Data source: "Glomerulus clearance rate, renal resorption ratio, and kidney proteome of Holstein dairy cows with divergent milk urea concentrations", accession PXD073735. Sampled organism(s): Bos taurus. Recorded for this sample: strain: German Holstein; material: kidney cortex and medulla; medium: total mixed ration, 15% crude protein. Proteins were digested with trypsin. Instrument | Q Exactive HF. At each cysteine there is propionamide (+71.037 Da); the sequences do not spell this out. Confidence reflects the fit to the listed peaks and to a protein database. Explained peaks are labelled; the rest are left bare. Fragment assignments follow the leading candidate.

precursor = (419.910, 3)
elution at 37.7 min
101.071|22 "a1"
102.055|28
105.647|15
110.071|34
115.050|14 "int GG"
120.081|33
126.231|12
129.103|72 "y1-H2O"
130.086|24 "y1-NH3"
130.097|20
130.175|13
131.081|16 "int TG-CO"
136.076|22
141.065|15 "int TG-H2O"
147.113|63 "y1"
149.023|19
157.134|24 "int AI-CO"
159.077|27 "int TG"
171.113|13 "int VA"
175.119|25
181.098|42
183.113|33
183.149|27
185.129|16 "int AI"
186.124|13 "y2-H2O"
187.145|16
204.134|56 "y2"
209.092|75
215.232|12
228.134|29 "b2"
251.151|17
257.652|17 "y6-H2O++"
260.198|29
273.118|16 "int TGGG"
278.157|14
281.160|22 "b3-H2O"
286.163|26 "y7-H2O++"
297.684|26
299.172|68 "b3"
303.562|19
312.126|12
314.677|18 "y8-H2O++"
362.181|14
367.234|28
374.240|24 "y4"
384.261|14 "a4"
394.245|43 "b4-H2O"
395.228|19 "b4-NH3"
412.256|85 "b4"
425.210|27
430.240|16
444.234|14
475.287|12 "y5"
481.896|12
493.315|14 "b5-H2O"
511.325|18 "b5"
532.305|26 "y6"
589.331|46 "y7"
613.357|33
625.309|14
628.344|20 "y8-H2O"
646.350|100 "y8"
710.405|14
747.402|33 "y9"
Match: QVAIVTGGGTGIGK, 99%
Modified residues: none | Chemical formula: C54H96N16O18 | Calculated monoisotopic mass: 1256.7089 Da | Explained intensity: 59% | Backbone bonds with an ion: 11 of 13 | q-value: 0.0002 | Protein match: Peroxisomal trans-2-enoyl-CoA reductase (PECR, A0AAA9TJG9) | Taxon: Bos taurus | Peptide ends: one end was not made by the enzyme | Residues whose order the peaks leave open: Q1-V2, G11-I12